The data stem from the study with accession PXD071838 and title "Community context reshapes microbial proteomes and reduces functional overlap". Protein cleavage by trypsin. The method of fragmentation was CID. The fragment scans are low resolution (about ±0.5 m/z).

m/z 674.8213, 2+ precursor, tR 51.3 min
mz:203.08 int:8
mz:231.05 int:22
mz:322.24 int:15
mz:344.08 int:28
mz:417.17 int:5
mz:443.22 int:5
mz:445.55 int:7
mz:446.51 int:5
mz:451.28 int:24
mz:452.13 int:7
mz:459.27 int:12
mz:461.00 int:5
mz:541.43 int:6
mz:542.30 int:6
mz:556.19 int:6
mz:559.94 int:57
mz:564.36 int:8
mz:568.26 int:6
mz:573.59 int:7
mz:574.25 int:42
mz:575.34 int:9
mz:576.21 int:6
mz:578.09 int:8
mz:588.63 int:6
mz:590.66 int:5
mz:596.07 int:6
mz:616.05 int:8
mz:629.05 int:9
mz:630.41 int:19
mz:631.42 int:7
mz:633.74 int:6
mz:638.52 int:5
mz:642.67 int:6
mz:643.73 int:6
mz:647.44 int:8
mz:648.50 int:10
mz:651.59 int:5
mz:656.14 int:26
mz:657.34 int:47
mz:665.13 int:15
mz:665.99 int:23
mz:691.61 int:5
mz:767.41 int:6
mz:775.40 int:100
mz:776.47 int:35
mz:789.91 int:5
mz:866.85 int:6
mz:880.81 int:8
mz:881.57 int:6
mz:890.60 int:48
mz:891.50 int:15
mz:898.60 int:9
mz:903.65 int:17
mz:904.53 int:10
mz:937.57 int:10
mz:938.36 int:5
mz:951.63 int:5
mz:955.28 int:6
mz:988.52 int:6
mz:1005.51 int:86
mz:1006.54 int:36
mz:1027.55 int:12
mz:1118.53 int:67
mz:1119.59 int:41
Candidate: TEIDDPNLEFR
P(correct): 50%
Lower-ranked matches: TELDDPNLEFR, 50%
These differ only by I and L, which have the same mass.
Labelled peaks (top candidate): y6 at 775.40, y8 at 1005.51, y9 at 1118.53, y9^2 at 559.94, y7 at 890.60, b5 at 574.25, y9 13C at 1119.59, y8 13C at 1006.54, y6 13C at 776.47, b3 at 344.08, y3 at 451.28, prec-H2O^2 at 665.99, b2 at 231.05, y7 13C at 891.50, y2 at 322.24, b9 at 1027.55, b4 at 459.27, b5 13C at 575.34, b8 at 898.60, y4 at 564.36, a2 at 203.08, y3 13C at 452.13, b7-H2O at 767.41, b5-H2O at 556.19, y8-NH3 at 988.52